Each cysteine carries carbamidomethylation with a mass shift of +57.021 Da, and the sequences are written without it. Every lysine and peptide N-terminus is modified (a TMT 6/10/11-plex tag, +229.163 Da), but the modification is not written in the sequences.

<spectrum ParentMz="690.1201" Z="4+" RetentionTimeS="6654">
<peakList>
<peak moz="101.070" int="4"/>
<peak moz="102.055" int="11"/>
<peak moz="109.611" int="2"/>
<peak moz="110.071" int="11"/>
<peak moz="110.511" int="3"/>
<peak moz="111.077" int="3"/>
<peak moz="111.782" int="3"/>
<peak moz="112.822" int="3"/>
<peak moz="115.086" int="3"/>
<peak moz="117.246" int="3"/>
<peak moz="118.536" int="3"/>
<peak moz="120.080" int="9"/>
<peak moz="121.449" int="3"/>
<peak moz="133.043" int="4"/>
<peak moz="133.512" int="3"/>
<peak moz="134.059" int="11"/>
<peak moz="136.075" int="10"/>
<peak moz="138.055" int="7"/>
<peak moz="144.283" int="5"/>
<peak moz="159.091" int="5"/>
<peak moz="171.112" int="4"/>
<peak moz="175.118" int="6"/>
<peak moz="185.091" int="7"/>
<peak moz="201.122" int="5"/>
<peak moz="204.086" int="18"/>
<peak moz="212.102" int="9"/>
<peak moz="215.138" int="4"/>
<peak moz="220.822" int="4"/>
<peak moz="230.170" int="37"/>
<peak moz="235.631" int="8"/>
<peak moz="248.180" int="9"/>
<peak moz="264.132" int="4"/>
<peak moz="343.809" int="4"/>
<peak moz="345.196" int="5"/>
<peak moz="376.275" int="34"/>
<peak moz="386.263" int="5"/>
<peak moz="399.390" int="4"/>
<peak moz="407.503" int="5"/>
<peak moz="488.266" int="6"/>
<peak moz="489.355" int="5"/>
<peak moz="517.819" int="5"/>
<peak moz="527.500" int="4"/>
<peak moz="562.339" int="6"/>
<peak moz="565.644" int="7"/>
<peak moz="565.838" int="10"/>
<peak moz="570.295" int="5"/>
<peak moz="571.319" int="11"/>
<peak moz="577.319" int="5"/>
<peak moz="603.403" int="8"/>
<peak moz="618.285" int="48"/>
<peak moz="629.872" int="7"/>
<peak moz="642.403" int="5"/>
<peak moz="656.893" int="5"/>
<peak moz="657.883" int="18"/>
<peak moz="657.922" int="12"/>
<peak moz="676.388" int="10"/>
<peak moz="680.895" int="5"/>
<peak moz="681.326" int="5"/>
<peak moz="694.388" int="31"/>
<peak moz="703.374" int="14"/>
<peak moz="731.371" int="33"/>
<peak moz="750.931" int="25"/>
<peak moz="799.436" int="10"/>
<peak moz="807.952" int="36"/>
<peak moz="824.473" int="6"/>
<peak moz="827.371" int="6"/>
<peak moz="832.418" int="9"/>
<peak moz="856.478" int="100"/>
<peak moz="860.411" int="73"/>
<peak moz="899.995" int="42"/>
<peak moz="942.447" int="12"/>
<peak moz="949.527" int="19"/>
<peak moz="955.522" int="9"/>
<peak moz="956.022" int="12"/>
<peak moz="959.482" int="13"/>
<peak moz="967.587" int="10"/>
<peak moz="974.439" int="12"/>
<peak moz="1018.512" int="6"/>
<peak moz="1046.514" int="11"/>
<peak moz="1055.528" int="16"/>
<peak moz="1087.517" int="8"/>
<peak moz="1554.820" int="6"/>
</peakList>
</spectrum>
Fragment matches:
376.275  y1 +K
489.355  y2 +L
603.403  y3 +N
565.838  y7^2
629.872  y8^2 +Q
694.388  y9^2 +E
750.931  y10^2 +L
807.952  y11^2 +N
856.478  y12^2 +P
571.319  y12^3
899.995  y13^2 +S
949.527  y14^2 +V
618.285  b4
731.371  b5 +L
860.411  b6 +E
959.482  b7 +V
1046.514  b8 +S
799.436  y11-17^2
942.447  b7-17
703.374  a5
832.418  a6
1018.512  a8
171.112  GL internal
185.091  SP internal
212.102  PN internal
101.070  immonium Q
102.055  immonium E
133.043  immonium C(cam)
230.170  tag ion
Plausible peptides:
- NCGGLEVSPNLEQLREENLK (confident, 99%)
PTMs: only the fixed ones; Formula: C111[13C]8H199N31[15N]2O39S; Precursor mass error: -0.7 ppm; Share of listed intensity explained: 64%; Backbone bonds with an ion: 13 of 19; Organism: Felis catus; Residues the ladder does not order: N1-G4, L14-E17

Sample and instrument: Taxonomy: Felis catus. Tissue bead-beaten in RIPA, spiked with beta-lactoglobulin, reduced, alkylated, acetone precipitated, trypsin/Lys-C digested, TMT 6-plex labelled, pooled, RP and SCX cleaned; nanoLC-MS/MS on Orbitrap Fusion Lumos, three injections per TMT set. The sample: material: kidney cortex. Protease used: trypsin. Note that the instrument was Orbitrap Fusion Lumos.